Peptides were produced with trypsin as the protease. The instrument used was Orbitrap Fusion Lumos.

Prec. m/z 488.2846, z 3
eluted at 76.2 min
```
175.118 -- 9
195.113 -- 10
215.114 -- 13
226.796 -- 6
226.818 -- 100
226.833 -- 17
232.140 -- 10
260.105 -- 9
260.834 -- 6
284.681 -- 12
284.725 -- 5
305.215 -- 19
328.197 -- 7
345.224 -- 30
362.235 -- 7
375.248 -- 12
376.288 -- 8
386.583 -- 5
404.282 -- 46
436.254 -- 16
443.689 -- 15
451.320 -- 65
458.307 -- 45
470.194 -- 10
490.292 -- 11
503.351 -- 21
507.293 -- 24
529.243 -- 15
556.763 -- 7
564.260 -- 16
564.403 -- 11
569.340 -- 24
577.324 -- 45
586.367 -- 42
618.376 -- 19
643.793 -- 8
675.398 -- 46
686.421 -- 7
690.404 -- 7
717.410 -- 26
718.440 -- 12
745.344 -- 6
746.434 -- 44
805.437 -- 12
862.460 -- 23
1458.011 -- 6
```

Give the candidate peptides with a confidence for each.
[TMTpro]-VVDGAMQIIGR (99%)

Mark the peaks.
- 175.118: y1
- 215.114: y2-NH3
- 232.140: y2
- 260.105: int MQ
- 305.215: cleaved tag
- 328.197: y3-NH3
- 345.224: y3
- 376.288: a1
- 404.282: b1
- 458.307: y4
- 503.351: b2
- 569.340: y5-NH3
- 586.367: y5
- 618.376: b3
- 675.398: b4
- 717.410: y6
- 718.440: a5
- 746.434: b5

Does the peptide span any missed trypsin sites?
Count: 0.